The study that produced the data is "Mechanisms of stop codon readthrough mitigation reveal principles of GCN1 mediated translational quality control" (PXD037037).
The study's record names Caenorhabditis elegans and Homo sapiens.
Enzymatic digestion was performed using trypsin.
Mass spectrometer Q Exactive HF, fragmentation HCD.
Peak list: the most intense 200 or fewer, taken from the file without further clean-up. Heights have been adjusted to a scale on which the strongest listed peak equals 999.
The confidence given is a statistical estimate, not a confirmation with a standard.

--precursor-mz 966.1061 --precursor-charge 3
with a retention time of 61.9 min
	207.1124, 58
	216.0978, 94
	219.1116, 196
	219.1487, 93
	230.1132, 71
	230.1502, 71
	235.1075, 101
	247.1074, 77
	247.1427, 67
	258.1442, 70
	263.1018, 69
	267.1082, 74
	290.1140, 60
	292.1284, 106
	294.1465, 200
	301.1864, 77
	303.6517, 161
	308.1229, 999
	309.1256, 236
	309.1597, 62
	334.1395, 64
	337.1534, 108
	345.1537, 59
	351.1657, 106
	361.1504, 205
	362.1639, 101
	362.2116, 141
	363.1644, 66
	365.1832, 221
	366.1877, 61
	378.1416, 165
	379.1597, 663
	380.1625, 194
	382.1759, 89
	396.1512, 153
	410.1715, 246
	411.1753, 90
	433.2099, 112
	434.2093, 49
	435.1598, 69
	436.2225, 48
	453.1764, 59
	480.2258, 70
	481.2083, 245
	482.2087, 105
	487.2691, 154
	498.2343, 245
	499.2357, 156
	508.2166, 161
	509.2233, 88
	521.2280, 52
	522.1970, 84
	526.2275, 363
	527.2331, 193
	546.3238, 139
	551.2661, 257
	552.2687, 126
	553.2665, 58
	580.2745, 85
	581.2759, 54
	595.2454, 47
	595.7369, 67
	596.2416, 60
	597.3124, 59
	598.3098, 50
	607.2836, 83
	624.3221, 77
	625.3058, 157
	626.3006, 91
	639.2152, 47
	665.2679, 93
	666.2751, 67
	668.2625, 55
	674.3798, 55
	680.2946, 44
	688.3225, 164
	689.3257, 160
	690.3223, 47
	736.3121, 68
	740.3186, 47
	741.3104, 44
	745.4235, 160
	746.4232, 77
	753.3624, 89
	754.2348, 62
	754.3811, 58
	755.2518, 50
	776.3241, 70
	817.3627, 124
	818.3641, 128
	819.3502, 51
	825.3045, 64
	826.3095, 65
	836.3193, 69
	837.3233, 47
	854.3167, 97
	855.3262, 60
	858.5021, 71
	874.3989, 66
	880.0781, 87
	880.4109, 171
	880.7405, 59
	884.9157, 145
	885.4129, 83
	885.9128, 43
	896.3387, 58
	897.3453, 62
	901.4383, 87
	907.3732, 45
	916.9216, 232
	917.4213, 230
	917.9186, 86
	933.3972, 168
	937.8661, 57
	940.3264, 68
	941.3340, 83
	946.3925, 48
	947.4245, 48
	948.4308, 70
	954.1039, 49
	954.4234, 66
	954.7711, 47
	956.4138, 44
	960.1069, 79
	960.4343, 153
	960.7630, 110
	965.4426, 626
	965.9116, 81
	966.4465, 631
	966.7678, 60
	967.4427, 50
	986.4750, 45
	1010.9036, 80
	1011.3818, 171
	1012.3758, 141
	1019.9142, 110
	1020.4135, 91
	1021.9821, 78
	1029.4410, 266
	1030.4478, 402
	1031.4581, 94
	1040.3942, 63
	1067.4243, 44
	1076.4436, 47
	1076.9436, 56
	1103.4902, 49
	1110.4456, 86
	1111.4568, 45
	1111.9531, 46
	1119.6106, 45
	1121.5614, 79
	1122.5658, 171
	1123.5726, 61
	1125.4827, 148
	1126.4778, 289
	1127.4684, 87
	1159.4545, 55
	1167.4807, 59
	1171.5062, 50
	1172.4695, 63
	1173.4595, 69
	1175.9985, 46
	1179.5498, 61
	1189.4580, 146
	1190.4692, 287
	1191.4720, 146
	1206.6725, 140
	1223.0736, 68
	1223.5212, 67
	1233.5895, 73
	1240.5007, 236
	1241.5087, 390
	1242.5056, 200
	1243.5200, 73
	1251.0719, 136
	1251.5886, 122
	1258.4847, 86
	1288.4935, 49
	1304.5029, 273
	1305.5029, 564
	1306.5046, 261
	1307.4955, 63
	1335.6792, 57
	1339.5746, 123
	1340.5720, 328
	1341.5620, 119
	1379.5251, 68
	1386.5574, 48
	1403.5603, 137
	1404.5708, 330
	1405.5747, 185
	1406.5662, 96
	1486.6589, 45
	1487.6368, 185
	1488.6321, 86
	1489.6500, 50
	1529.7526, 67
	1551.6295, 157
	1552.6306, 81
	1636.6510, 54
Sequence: EEHGSGAADANQAEGHESNFIAQLASQK
Match confidence: weak
Assignments: 546.3238 y5, 674.3798 y6, 745.4235 y7, 858.5021 y8, 1119.6106 y10, 1335.6792 y12, 1529.7526 y14, 986.4750 y18 2+, 1021.9821 y19 2+, 1251.0719 y25 2+, 880.0781 y26 3+, 396.1512 b3, 453.1764 b4, 668.2625 b7, 854.3167 b9, 1167.4807 b12, 1019.9142 b20 2+, 1076.4436 b21 2+, 1175.9985 b23 2+, 258.1442 y2-NH3, 378.1416 b3-H2O, 435.1598 b4-H2O, 522.1970 b5-H2O, 290.1140 b6-H2O 2+, 361.1504 b8-H2O 2+, 836.3193 b9-H2O, 937.8661 b19-NH3 2+, 1010.9036 b20-H2O 2+, 1011.3818 b20-NH3 2+, 1067.4243 b21-H2O 2+, 1223.5212 b24-H2O 2+, 960.1069 parent-H2O 3+, 960.4343 parent-NH3 3+, 746.4232 y7 isotope, 837.3233 b9-H2O isotope, 855.3262 b9 isotope, 880.4109 y26 3+ isotope, 880.7405 y26 3+ 2nd isotope, 960.7630 parent-NH3 3+ isotope, 1020.4135 b20 2+ isotope, 1076.9436 b21 2+ isotope
Probable second peptide in the scan: SGYAFVDC(+57.02)PDEHWAM(+15.99)K (2+, m/z 964.90): 294.1465 y2, 308.1229 b3, 365.1832 y3, 379.1597 b4, 526.2275 b5, 551.2661 y4, 688.3225 y5, 740.3186 b7, 817.3627 y6, 1029.4410 y8, 1304.5029 y10, 1403.5603 y11